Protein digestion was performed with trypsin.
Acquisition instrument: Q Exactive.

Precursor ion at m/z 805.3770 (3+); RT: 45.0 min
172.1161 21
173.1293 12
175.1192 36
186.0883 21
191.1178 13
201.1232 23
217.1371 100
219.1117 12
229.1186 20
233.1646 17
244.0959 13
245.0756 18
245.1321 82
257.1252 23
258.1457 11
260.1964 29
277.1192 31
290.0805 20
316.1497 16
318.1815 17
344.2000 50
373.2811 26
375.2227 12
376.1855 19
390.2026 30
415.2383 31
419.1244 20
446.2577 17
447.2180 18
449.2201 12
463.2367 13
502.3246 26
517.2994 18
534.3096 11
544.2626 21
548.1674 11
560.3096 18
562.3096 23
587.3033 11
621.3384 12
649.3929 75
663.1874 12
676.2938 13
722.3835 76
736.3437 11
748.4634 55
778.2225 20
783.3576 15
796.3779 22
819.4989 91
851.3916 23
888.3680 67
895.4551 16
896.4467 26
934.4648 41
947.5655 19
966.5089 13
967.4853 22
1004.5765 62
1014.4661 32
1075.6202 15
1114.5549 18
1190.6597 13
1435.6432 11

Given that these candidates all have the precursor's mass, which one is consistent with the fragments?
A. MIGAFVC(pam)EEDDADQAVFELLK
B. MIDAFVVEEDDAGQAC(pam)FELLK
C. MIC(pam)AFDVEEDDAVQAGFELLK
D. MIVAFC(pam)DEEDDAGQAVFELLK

MIVAFC(pam)DEEDDAGQAVFELLK, candidate D. Matched b and y ions stand at 8 for A, 5 for B, 9 for C and 16 for D.

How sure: high
Fragment annotation: internal-GQ at 186.0883; internal-AF-CO at 191.1178; a2 at 217.1371; internal-AF at 219.1117; internal-DE at 245.0756; b2 at 245.1321; internal-AGQ at 257.1252; y2 at 260.1964; internal-FE at 277.1192; internal-C(pam)D at 290.0805; internal-VAF at 318.1815; b3 at 344.2000; y3 at 373.2811; internal-VFE at 376.1855; internal-FEL at 390.2026; b4 at 415.2383; internal-C(pam)DE at 419.1244; y4 at 502.3246; a5 at 534.3096; internal-C(pam)DEE at 548.1674; b5 at 562.3096; y11-NH3²⁺ at 587.3033; y5 at 649.3929; b6 at 736.3437; y6 at 748.4634; y7 at 819.4989; b7 at 851.3916; y8 at 947.5655; y9 at 1004.5765; y10 at 1075.6202; y11 at 1190.6597